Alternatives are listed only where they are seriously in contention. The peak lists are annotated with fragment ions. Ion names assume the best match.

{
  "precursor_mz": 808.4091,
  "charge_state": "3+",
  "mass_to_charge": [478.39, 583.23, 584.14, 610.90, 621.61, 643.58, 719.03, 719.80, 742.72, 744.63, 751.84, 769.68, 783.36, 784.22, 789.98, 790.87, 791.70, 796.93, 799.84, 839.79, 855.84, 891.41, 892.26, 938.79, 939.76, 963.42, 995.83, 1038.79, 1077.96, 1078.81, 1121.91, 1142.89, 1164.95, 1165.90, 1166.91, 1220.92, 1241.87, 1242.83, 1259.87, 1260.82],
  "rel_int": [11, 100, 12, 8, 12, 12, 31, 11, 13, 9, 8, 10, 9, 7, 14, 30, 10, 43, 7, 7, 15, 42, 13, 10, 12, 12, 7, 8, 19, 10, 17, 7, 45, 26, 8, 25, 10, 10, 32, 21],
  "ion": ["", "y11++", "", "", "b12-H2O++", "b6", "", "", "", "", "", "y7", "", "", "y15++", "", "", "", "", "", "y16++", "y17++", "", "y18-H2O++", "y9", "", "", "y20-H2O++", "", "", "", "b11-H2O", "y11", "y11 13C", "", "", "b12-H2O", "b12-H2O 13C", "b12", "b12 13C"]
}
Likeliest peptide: TLDEAIAMNNSVPQGLSSSIFTK
Confidence: high
PTMs: none; Elemental formula: C104H171N27O37S; Monoisotopic mass: 2422.2050 Da; Intensity explained: 54%; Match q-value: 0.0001; Neutral mass: 2422.205 Da

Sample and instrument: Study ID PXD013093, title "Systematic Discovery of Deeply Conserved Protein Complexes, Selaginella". The analysed material came from Selaginella moellendorffii. Experimental condition: run type: fraction series; material: green tissue; extract: native protein extract, size exclusion chromatography; fraction: SEC fraction 20. Digestion: trypsin. Spectrometer: Orbitrap Fusion Lumos. Fragment m/z values are accurate only to about 0.5.